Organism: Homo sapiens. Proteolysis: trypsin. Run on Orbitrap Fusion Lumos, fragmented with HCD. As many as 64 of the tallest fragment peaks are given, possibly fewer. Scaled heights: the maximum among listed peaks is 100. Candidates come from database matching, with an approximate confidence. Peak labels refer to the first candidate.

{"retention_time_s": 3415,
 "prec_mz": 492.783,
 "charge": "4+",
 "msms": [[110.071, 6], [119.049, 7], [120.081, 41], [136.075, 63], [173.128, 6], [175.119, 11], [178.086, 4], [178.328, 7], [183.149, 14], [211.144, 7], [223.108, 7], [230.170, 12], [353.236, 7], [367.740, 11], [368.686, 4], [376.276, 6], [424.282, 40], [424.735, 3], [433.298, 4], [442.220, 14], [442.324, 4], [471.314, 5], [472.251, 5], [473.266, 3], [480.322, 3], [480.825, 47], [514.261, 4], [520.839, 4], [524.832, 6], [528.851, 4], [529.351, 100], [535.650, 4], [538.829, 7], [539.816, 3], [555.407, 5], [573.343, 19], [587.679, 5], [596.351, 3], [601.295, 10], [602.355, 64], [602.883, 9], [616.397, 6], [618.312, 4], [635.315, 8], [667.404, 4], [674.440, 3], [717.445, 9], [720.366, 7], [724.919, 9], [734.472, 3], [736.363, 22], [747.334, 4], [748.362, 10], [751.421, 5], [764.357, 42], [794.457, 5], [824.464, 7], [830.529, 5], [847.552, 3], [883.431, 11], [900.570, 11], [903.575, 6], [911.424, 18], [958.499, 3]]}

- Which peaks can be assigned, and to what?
  175.119: y1 | 734.472: y4 | 367.740: y4++ | 847.552: y5 | 424.282: y5++ | 480.825: y6++ | 529.351: y7++ | 353.236: y7+++ | 602.883: y8++ | 667.404: y9++ | 724.919: y10++ | 535.650: y11+++ | 573.343: y12+++ | 602.355: y13+++ | 635.315: b5 | 764.357: b6 | 911.424: b7 | 616.397: y3-NH3 | 717.445: y4-NH3 | 830.529: y5-NH3 | 520.839: y7-NH3++ | 794.457: y11-NH3++ | 747.334: b6-NH3 | 223.108: a2 | 736.363: a6 | 883.431: a7 | 183.149: internal-PL-CO | 211.144: internal-PL | 472.251: internal-SLRD | 514.261: internal-LRDE | 120.081: imm F | 136.075: imm Y | 230.170: whole tag

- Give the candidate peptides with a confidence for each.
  {"YSLRDEFPLLTTK(tmt)R": "near certain"}

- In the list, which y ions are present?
  y1, y4, y5, y6, y7, y8, y9, y10, y11, y12 and y13.

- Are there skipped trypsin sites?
  2, C-terminal to R4 and K13.

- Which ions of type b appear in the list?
  b5, b6 and b7.

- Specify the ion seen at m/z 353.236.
  Identity of m/z 353.236: y7+++ - the last 7 residues (PLLTTKR), charge 3+.